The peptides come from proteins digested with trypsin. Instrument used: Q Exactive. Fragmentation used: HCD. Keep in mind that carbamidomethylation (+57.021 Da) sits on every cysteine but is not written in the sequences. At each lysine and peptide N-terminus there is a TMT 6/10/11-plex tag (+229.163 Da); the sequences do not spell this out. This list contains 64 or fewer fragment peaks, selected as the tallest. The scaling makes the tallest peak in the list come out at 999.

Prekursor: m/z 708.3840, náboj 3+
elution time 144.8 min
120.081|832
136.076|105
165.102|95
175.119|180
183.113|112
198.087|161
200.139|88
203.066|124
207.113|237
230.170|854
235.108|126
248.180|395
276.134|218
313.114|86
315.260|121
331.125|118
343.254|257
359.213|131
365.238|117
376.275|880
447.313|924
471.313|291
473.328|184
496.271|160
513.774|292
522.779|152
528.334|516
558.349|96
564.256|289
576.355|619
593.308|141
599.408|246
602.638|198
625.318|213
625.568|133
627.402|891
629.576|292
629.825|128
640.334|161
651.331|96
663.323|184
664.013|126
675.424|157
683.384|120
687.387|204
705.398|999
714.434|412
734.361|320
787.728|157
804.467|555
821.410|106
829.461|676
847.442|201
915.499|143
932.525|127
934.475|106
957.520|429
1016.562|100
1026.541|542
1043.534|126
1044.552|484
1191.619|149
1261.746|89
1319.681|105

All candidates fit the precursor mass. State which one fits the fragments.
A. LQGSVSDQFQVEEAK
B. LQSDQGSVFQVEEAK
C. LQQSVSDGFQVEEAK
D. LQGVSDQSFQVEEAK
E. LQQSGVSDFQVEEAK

Option D.

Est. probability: 99%
Peaks accounted for: 376.28: y1 | 447.31: y2 | 576.36: y3 | 705.40: y4 | 804.47: y5 | 932.53: y6 | 343.25: b1 | 471.31: b2 | 528.33: b3 | 627.40: b4 | 714.43: b5 | 829.46: b6 | 957.52: b7 | 1044.55: b8 | 1191.62: b9 | 1319.68: b10 | 558.35: y3-H2O | 687.39: y4-H2O | 915.50: y6-NH3 | 1026.54: b8-H2O | 315.26: a1 | 599.41: a4 | 1016.56: a8 | 203.07: internal-SD | 207.11: internal-SF-CO | 235.11: internal-SF | 276.13: internal-FQ | 313.11: internal-SDQ-H2O | 331.13: internal-SDQ | 120.08: F immonium | 230.17: whole tag